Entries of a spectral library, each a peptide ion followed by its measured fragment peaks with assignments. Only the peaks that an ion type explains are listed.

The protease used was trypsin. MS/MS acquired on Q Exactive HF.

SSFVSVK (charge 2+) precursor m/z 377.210
#1 120.081=67 "immonium F"
#2 129.103=100 "y1-H2O+"
#3 130.087=28 "y1-NH3+"
#4 147.077=19 "a2+"
#5 147.113=32 "y1+"
#6 175.071=8 "b2+"
#7 246.181=11 "y2+"
#8 304.130=10 "b3-H2O+"
#9 333.212=20 "y3+"
#10 432.282=18 "y4+"
#11 579.346=7 "y5+"
Confidence: confident